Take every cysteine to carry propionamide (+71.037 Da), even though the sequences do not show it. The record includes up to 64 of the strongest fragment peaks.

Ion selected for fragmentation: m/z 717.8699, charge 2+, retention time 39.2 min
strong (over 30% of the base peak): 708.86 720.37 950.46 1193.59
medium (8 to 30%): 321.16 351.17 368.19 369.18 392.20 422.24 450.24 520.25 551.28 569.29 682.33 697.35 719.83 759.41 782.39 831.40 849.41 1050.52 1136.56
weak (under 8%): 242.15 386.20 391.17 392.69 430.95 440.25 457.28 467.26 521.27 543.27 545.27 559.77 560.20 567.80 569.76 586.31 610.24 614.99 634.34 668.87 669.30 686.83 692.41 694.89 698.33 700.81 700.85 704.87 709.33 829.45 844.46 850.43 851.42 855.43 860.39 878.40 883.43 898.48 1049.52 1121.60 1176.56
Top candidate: QIGSVTESIQACK
Probability correct: 0.50
Also possible: QIGSVTESLQACK (confidence 0.50)
Mass alone cannot separate the I and L versions.
Measured neutral mass: 1433.725 Da
Fragment matches for the leading candidate:
  708.86 precursor-H2O(2+)
  950.46 y_8
  1193.59 y_11
  720.37 y_6
  849.41 y_7
  392.20 y_3
  520.25 y_4
  569.29 b_6-NH3
  321.16 y_2
  369.18 b_4-NH3
  697.35 b_7-H2O
  1136.56 y_10
  368.19 b_4-H2O
  831.40 y_7-H2O
  698.33 b_7-NH3
  386.20 b_4
  559.77 y_10-H2O(2+)
  1049.52 y_9
  242.15 b_2
  1176.56 y_11-NH3
  586.31 b_6
  467.26 b_5-H2O

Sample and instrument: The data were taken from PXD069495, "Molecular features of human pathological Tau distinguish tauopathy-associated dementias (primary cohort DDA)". Taxonomy: Homo sapiens. The proteins had been digested by trypsin. What were the spectra measured on? timsTOF Pro.